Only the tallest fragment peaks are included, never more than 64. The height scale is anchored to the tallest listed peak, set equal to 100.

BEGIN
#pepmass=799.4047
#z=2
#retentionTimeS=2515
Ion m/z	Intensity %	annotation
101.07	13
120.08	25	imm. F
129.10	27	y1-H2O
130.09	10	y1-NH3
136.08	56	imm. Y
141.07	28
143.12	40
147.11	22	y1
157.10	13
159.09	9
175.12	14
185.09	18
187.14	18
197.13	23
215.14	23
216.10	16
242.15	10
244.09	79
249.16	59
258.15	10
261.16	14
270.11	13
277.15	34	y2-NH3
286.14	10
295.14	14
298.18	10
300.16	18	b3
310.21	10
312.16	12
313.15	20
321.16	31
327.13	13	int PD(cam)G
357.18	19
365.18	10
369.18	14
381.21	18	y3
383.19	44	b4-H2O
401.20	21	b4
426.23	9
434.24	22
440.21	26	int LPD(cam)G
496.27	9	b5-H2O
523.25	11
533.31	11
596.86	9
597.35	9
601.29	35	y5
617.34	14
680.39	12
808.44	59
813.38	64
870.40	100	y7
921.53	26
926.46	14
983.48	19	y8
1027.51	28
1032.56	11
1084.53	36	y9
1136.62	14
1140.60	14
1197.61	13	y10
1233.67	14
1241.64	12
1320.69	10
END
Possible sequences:
1. ADLTITLPD(cam)GYSFK: 25%
2. AD(cam)LTITLPDGYSFK: 25%
3. (cam)-ADLTITLPDGYSFK: 20%
The site of the modification is ambiguous.
Precursor neutral mass: 1596.795 Da

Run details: The analysed material came from Equus caballus. Sample conditions: material: embryo (conceptus). Protease for the digest: trypsin. Peptides were fragmented with HCD and the spectra were recorded on Q Exactive HF.